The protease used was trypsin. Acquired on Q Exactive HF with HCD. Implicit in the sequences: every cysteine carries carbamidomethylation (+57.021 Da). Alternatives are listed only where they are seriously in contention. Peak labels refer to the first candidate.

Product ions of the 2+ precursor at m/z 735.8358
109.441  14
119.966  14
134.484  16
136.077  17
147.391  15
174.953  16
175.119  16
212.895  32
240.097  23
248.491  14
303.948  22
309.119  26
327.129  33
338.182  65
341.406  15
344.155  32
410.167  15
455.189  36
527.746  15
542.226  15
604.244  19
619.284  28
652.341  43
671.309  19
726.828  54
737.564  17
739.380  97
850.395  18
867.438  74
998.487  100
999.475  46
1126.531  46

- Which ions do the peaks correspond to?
  175.12 is y1 +R, 338.18 is y2 +Y, 652.34 is y5 +GKE, 739.38 is y6 +S, 867.44 is y7 +Q, 998.49 is y8 +M, 1126.53 is y9 +Q, 671.31 is y11++ +SQ, 604.24 is b5, 850.40 is y7-NH3, 619.28 is y10-NH3++, 327.13 is b3-H2O, 455.19 is b4-H2O, 726.83 is precursor-H2O++, 344.16 is int. SQQ, 136.08 is immonium Y

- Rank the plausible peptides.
  ESQQMQSGKEYR
Confidence in the match: 99%
Competing matches: n/a

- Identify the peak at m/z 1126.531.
  For m/z 1126.531, the assignment is y9: the last 9 residues (QMQSGKEYR), charge 1+.